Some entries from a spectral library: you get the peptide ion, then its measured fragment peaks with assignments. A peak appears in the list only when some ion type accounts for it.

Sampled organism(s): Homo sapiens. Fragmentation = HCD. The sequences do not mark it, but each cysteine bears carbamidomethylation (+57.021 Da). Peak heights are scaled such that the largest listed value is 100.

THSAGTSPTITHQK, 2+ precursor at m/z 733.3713
101.071|2 Q immonium
110.071|27 H immonium
129.102|10 y(1)-H2O
147.112|3 y(1)
211.118|12 a(2)
221.102|5 b(2)-H2O
225.098|4 int(HS)
239.113|100 b(2)
257.160|7 y(2)-H2O
258.145|11 y(2)-NH3
266.124|6 int(HQ)
275.171|8 y(2)
308.134|9 b(3)-H2O
326.146|17 b(3)
367.171|2 int(THQ)
379.172|8 b(4)-H2O
397.184|2 b(4)
412.230|13 y(3)
513.277|16 y(4)
537.243|2 b(6)-H2O
596.292|2 b(12) 2+
624.277|4 b(7)-H2O
626.359|3 y(5)
673.834|2 y(13)-H2O 2+
682.844|5 y(13) 2+
724.362|8 prec-H2O 2+
824.463|16 y(7)
911.488|7 y(8)
935.448|6 b(10)-H2O
1012.543|2 y(9)
1036.508|2 b(11)-H2O
1069.563|14 y(10)
1140.587|10 y(11)
1227.633|35 y(12)
How sure: 0.99